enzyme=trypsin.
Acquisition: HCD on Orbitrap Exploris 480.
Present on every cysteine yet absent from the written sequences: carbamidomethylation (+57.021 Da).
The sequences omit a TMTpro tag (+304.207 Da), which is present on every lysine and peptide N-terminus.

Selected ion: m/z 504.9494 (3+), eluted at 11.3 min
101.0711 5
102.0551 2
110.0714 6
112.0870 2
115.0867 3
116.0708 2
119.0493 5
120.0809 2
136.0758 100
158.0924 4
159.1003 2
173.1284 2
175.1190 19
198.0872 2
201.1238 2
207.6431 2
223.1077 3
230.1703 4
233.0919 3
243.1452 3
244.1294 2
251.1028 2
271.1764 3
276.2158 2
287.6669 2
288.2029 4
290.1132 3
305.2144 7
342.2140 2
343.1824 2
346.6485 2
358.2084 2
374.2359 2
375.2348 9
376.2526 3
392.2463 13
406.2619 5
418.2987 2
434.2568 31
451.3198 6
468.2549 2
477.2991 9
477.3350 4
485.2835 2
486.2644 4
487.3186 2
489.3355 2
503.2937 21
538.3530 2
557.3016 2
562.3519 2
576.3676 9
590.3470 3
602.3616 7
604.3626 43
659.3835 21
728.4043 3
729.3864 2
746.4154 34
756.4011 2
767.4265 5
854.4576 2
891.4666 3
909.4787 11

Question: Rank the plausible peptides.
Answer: EAVYSGVQSLR (confidence 0.99)

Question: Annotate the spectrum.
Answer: 175.1190 y1, 288.2029 y2, 375.2348 y3, 503.2937 y4, 602.3616 y5, 659.3835 y6, 746.4154 y7, 909.4787 y8, 434.2568 b1, 604.3626 b3, 767.4265 b4, 854.4576 b5, 158.0924 y1-NH3, 271.1764 y2-NH3, 358.2084 y3-NH3, 485.2835 y4-H2O, 486.2644 y4-NH3, 243.1452 y4-H2O²⁺, 728.4043 y7-H2O, 729.3864 y7-NH3, 891.4666 y8-H2O, 406.2619 a1, 477.2991 a2, 576.3676 a3, 173.1284 SL-CO internal, 201.1238 SL internal, 223.1077 YS-CO internal, 233.0919 YS-H2O internal, 244.1294 SGV internal, 251.1028 YS internal, 101.0711 imm. Q, 102.0551 imm. E, 112.0870 imm. R-NH3, 136.0758 imm. Y, 305.2144 tag ion

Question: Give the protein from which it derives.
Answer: Zinc finger CCCH-type antiviral protein 1 (Zc3hav1, Q3UPF5), residues 505 to 515.

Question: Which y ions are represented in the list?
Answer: y1, y2, y3, y4, y5, y6, y7 and y8.

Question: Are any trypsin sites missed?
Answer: Zero missed sites.